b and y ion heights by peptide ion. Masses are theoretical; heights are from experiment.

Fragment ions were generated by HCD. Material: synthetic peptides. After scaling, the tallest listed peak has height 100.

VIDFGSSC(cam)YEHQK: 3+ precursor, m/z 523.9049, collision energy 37
#1 peak 147.1128 29 = y1+
#2 peak 213.1598 54 = b2+
#3 peak 275.1714 37 = y2+
#4 peak 328.1867 23 = b3+
#5 peak 412.2303 93 = y3+
#6 peak 432.6871 20 = y6++
#7 peak 476.2031 29 = y7++
#8 peak 519.7191 22 = y8++
#9 peak 541.2729 41 = y4+
#10 peak 548.2299 45 = y9++
#11 peak 621.7640 20 = y10++
#12 peak 679.2775 11 = y11++
#13 peak 704.3362 57 = y5+
#14 peak 864.3669 58 = y6+
#15 peak 951.3989 74 = y7+
#16 peak 1038.4309 43 = y8+
#17 peak 1095.4524 100 = y9+
#18 peak 1242.5208 7 = y10+

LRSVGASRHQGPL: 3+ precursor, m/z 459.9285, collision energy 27
#1 peak 132.1019 3 = y1+
#2 peak 229.1547 38 = y2+
#3 peak 270.1924 1 = b2+
#4 peak 286.1761 13 = y3+
#5 peak 397.7170 2 = y7++
#6 peak 414.2459 15 = b8++
#7 peak 482.7754 40 = b9++
#8 peak 513.3143 2 = b5+
#9 peak 546.8047 38 = b10++
#10 peak 551.2936 1 = y5+
#11 peak 554.7965 3 = y11++
#12 peak 575.3154 100 = b11++
#13 peak 584.3515 2 = b6+
#14 peak 632.8471 11 = y12++
#15 peak 794.4268 1 = y7+
#16 peak 827.4846 1 = b8+

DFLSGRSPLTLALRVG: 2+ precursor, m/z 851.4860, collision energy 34
#1 peak 175.1077 3 = y2+
#2 peak 263.1026 15 = b2+
#3 peak 331.2088 2 = y3+
#4 peak 376.1867 5 = b3+
#5 peak 444.2929 2 = y4+
#6 peak 463.2187 3 = b4+
#7 peak 515.3300 5 = y5+
#8 peak 537.7825 3 = b10++
#9 peak 594.3246 2 = b11++
#10 peak 620.3802 3 = y12++
#11 peak 628.4141 2 = y6+
#12 peak 629.8431 4 = b12++
#13 peak 663.8962 2 = y13++
#14 peak 676.3413 7 = b6+
#15 peak 720.4383 2 = y14++
#16 peak 729.4617 3 = y7+
#17 peak 763.3734 5 = b7+
#18 peak 764.4357 21 = b14++
#19 peak 793.9725 100 = y15++
#20 peak 813.9699 3 = b15++
#21 peak 939.5986 14 = y9+
#22 peak 973.5101 3 = b9+
#23 peak 1026.6306 14 = y10+
#24 peak 1074.5579 6 = b10+
#25 peak 1187.6418 3 = b11+
#26 peak 1258.6790 5 = b12+
#27 peak 1371.7631 2 = b13+

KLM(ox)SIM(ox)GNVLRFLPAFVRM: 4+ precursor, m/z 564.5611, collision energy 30
#1 peak 150.0583 36 = y1+
#2 peak 242.1863 5 = b2+
#3 peak 276.6518 6 = y4++
#4 peak 295.1725 9 = b5++
#5 peak 306.1594 6 = y2+
#6 peak 360.6967 73 = y6++
#7 peak 368.6902 20 = b6++
#8 peak 389.2217 10 = b3+
#9 peak 397.2010 3 = b7++
#10 peak 405.2278 22 = y3+
#11 peak 425.9019 16 = b11+++
#12 peak 454.2224 3 = b8++
#13 peak 474.9247 7 = b12+++
#14 peak 476.2537 10 = b4+
#15 peak 503.7567 34 = b9++
#16 peak 552.2963 56 = y4+
#17 peak 560.2986 7 = b10++
#18 peak 589.3378 37 = b5+
#19 peak 623.3334 45 = y5+
#20 peak 625.3655 45 = y10++
#21 peak 638.3492 31 = b11++
#22 peak 674.8997 27 = y11++
#23 peak 711.8834 84 = b12++
#24 peak 720.3862 100 = y6+
#25 peak 731.9212 10 = y12++
#26 peak 760.4319 59 = y13++
#27 peak 768.4255 88 = b13++
#28 peak 833.9496 16 = y14++
#29 peak 852.4704 10 = b15++
#30 peak 907.4376 7 = b8+

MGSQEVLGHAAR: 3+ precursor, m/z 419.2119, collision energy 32
#1 peak 175.1190 16 = y1+
#2 peak 189.0692 15 = b2+
#3 peak 227.6297 17 = y4++
#4 peak 246.1561 10 = y2+
#5 peak 256.1404 13 = y5++
#6 peak 276.1013 4 = b3+
#7 peak 312.6824 16 = y6++
#8 peak 317.1932 27 = y3+
#9 peak 362.2166 7 = y7++
#10 peak 404.1598 2 = b4+
#11 peak 426.7379 5 = y8++
#12 peak 454.2521 22 = y4+
#13 peak 490.7672 2 = y9++
#14 peak 511.2736 100 = y5+
#15 peak 533.2025 3 = b5+
#16 peak 534.2833 3 = y10++
#17 peak 562.7940 7 = y11++
#18 peak 624.3576 88 = y6+
#19 peak 723.4260 38 = y7+
#20 peak 852.4686 29 = y8+
#21 peak 980.5272 2 = y9+